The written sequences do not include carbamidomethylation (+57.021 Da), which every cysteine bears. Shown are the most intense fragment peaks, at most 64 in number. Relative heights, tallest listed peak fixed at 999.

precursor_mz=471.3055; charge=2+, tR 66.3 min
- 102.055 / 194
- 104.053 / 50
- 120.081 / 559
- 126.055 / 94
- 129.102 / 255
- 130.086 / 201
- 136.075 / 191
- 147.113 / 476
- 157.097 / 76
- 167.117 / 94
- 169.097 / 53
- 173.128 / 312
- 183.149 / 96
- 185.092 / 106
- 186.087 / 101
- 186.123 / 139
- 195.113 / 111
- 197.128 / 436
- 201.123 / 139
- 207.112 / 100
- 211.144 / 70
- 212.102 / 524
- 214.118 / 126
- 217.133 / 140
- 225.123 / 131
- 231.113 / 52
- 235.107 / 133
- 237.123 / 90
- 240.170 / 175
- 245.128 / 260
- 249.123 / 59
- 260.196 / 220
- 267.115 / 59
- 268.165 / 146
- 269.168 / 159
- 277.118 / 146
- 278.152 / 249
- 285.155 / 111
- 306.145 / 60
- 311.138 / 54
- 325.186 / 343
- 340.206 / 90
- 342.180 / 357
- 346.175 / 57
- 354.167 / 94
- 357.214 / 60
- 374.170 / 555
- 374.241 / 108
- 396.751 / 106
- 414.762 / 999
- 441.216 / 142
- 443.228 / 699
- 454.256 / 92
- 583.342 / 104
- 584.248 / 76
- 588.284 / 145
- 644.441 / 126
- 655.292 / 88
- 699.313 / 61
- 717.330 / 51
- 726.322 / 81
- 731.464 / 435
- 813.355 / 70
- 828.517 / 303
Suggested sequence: IPSTLALVK
Certainty: 90%
Competing matches: n/a
Modified residues: none
Molecular formula: C44H80N10O12
Calculated mass: 940.5957 Da
Source protein: 3-hydroxyacyl-CoA dehydrogenase (Mp_5g06190, A0AAF6BFH7)
Position in protein: 368-376
Taxon: Marchantia polymorpha
Observed mass: 940.596 Da
Order not shown by the fragments: S3-A6, L7-V8
Marked peaks:
129.102  y1-H2O
130.086  y1-NH3
147.113  y1
183.149  a2
211.144  b2
414.762  y8^2+
583.342  b6
731.464  y7
828.517  y8

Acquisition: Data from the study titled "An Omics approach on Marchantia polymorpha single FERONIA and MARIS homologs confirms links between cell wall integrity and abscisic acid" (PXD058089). The sample under study is from Marchantia polymorpha. The sample: run type: fraction series; material: thallus with rhizoids; pooled conditions: Tak-1, Tak-2, Mpfer-1, Mpmri-1; extract: strong cation exchange fractionation; fraction: SCX fraction 5. Protein cleavage by trypsin. Instrument and fragmentation method: Q Exactive Plus, HCD.